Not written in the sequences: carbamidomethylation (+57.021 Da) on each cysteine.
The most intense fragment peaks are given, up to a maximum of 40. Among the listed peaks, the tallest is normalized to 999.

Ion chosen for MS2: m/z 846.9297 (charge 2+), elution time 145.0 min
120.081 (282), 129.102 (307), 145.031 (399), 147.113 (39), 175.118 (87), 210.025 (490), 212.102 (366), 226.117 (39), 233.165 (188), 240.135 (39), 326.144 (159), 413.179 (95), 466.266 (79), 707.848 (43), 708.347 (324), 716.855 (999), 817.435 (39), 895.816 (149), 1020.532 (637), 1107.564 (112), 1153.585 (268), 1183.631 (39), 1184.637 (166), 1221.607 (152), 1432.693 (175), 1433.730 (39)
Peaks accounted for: 120.081: F immonium, 129.102: y1-H2O, 147.113: y1, 212.102: PN internal, 233.165: a2, 326.144: PNN internal, 413.179: PNNS internal, 466.266: y4, 707.848: y13-H2O(2+), 708.347: y13-NH3(2+), 716.855: y13(2+), 1020.532: y9, 1107.564: y10, 1221.607: y11, 1432.693: y13
Rank 1: IFPNNSPTNLEFTAK [fairly high]
Modifications: none
Theoretical neutral mass: 1691.8519 Da
Precursor error: -4.2 ppm
Bond coverage: 6 of 14
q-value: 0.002
Protein: Uncharacterized protein (PP_1959, Q88LH3)
Location: 136-150
Species: Pseudomonas putida
Measured neutral mass: 1691.845 Da
Stretches of unproven order: I1-F2, P3-N4, P7-E11, F12-A14

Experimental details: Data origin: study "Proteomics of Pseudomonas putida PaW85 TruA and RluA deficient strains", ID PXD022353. Source species: Pseudomonas putida KT2440. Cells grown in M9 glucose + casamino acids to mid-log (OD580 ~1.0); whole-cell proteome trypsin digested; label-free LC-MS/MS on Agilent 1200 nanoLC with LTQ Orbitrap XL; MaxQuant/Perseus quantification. Experimental condition: strain: PaW85 (KT2440 isogenic); material: whole cells; genotype: truA deletion; medium: M9 glucose + casamino acids; time: mid-log phase. Digested with trypsin. Acquisition instrument: LTQ Orbitrap XL.